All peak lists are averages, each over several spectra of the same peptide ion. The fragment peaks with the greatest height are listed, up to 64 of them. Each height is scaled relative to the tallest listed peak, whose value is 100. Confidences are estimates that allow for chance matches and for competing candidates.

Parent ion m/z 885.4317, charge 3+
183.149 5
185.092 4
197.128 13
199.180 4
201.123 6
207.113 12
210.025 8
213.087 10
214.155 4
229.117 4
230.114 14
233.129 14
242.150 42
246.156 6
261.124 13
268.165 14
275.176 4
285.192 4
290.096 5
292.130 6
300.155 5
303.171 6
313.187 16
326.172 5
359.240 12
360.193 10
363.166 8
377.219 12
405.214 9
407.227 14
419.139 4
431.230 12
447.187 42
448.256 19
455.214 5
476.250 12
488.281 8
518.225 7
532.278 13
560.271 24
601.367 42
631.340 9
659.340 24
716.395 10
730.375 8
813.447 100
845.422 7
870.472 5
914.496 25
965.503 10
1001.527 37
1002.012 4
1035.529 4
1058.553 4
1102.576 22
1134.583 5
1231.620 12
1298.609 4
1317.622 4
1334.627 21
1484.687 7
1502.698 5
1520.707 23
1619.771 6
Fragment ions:
ion	m/z
y2	246.156
internal ADL	300.155
internal PDL	326.172
y3	359.240
y7(2+)	407.227
internal PYAD	447.187
internal PDLE	455.214
y4	488.281
internal PYADL	560.271
y5	601.367
internal PYADLV	659.340
y6	716.395
y7	813.447
y8	914.496
y9	1001.527
y10	1102.576
y11	1231.620
Proposed sequence: LAYAPYADLVWC(cam)ETSTPDLELAR, probability 90%
Formula: C120H180N28O38S
Calculated mass: 2653.2734 Da
Cleavages seen: 10 of 22
Protein's organism: Escherichia coli

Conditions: Sample from Escherichia coli. Fragmentation | HCD.